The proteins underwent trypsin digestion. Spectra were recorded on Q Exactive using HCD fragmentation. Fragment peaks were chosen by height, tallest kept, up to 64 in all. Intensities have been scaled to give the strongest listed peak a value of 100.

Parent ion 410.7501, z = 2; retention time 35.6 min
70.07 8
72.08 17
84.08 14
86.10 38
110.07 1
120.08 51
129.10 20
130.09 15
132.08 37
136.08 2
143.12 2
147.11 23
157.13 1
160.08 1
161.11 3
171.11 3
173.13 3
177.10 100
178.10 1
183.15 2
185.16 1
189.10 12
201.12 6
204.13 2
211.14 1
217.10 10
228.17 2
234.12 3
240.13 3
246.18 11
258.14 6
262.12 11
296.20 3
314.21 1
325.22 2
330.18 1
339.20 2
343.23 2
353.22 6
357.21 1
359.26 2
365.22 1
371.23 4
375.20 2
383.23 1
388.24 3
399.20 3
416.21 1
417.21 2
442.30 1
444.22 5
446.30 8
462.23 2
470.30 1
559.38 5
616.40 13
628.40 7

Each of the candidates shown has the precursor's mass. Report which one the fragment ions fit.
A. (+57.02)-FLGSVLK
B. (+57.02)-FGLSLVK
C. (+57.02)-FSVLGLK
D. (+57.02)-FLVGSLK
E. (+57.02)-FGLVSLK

B. Matched b and y ions per candidate: 6 for A, 9 for B, 2 for C, 2 for D and 6 for E.

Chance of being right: 0.90
Annotation: 177.10 (a_1) | 120.08 (imm(F)) | 86.10 (imm(L/I)) | 147.11 (y_1) | 129.10 (y_1-H2O) | 72.08 (imm(V)) | 130.09 (y_1-NH3) | 84.08 (imm(K-NH3)) | 616.40 (y_6) | 262.12 (b_2) | 246.18 (y_2) | 446.30 (y_4) | 201.12 (LS internal) | 258.14 (GLS internal) | 559.38 (y_5) | 444.22 (b_4-H2O) | 371.23 (GLSL internal) | 296.20 (LSL-H2O internal) | 240.13 (GLS-H2O internal) | 234.12 (a_2) | 173.13 (LS-CO internal) | 171.11 (GL internal) | 143.12 (GL-CO internal) | 359.26 (y_3) | 462.23 (b_4) | 375.20 (b_3) | 228.17 (y_2-H2O) | 314.21 (LSL internal)